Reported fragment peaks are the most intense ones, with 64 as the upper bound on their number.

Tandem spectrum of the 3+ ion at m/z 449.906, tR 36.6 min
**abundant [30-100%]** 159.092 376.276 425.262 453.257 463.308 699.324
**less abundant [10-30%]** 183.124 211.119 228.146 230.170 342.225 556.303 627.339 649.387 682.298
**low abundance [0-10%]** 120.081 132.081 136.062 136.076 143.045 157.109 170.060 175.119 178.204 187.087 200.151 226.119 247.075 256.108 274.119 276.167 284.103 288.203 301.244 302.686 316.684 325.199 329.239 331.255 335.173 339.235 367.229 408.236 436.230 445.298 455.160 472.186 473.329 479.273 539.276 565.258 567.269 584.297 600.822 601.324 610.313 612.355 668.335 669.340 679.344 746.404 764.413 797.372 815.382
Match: RAPQMDWSK[TMT6plex]
Certainty: confident, 99%
Other contenders: none close
Modifications: a TMT 6/10/11-plex tag on K9
Calculated monoisotopic mass: 1346.6968 Da
Bond coverage: 7 of 8
Protein match: Na(+)/H(+) exchange regulatory cofactor NHE-RF1 (Nherf1, P70441)
Observed mass: 1346.696 Da
Order not shown by the fragments: R1-A2
Assigned peaks: 159.09 = imm W | 200.15 = a(2) | 211.12 = b(2)-NH3 | 226.12 = internal PQ | 228.15 = b(2) | 230.17 = tag ion | 247.08 = internal MD | 256.11 = internal WS-H2O | 274.12 = internal WS | 316.68 = y(3)-NH3++ | 325.20 = b(3) | 376.28 = y(1) | 425.26 = a(4) | 436.23 = b(4)-NH3 | 445.30 = y(2)-H2O | 453.26 = b(4) | 463.31 = y(2) | 472.19 = internal PQMD | 556.30 = a(5) | 567.27 = b(5)-NH3 | 584.30 = b(5) | 649.39 = y(3) | 682.30 = b(6)-NH3 | 699.32 = b(6) | 746.40 = y(4)-H2O | 764.41 = y(4)

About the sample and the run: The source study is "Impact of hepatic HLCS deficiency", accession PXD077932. The sample was obtained from Mus musculus. Conditions of this sample: run type: fraction series; material: liver; genotype: Hlcs floxed; time: 24 h fasted; tmt mix: eGFP-injected control and iCre-injected Hlcs liver knockout; fraction: 16. The protease here was trypsin. Run on Orbitrap Fusion Lumos, fragmented with HCD.